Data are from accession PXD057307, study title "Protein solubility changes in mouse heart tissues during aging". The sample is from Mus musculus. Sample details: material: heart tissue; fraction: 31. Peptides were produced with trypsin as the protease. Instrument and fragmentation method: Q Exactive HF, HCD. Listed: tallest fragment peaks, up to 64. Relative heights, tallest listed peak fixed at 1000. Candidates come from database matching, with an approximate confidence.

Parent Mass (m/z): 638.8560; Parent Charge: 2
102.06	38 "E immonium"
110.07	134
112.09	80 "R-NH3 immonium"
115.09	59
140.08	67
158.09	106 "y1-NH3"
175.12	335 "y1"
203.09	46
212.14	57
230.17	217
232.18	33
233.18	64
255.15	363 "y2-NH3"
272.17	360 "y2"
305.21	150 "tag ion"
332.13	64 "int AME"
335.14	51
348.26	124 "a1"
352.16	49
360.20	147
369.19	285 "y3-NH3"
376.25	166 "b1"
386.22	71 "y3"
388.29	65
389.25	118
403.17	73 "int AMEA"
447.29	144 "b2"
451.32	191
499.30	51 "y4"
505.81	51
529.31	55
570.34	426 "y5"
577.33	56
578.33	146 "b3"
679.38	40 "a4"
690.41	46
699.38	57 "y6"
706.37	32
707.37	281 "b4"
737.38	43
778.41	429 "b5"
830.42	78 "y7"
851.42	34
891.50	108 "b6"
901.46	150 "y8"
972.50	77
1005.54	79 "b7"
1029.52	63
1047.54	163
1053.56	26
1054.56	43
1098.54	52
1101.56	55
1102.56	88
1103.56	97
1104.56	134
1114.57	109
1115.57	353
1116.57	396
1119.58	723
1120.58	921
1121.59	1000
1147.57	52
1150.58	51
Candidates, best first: {"[TMTpro]-AAMEAINPR": "99%"}
PTMs: a TMTpro tag on the N-terminus; Chemical formula: C48[13C]7H94N14[15N]2O16S; Error: +3.5 ppm; Bonds covered: 8 of 8; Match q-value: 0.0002; Protein: Elongator complex protein 1 (Elp1, Q7TT37); Protein positions: 826-834; Protein's organism: Mus musculus; Precursor neutral mass: 1275.697 Da